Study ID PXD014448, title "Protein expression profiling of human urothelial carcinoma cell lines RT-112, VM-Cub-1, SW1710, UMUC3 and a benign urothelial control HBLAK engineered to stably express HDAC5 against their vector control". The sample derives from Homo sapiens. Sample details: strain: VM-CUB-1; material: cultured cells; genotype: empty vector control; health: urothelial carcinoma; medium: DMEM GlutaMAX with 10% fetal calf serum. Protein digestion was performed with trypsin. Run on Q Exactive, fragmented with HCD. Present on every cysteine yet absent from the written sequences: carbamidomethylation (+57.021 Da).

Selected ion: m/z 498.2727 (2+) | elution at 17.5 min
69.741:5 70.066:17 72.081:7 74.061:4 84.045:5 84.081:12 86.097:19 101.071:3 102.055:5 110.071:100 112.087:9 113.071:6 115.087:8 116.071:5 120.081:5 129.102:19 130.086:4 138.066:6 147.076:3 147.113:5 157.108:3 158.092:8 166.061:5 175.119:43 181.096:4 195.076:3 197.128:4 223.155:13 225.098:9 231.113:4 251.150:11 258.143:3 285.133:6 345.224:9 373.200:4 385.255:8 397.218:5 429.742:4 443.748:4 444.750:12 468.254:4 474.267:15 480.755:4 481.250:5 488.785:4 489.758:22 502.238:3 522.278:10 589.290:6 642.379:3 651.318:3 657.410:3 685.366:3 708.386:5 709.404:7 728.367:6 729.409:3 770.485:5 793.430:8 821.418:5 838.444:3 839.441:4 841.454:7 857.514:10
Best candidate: HLRDEGLR (99%)
Mods: none
Elemental formula: C41H70N16O13
Matched intensity: 57%
Cleavages seen: 6 of 7
Protein's organism: Homo sapiens
Ion assignments: 84.045 = immonium E-H2O, 86.097 = immonium L/I, 102.055 = immonium E, 110.071 = immonium H, 112.087 = immonium R-NH3, 157.108 = y1-H2O, 158.092 = y1-NH3, 175.119 = y1, 223.155 = a2, 251.150 = b2, 345.224 = y3, 373.200 = y6++, 429.742 = y7++, 474.267 = y4, 489.758 = p-NH3++, 522.278 = b4, 589.290 = y5, 651.318 = b5, 728.367 = y6-NH3, 793.430 = a7, 821.418 = b7, 841.454 = y7-NH3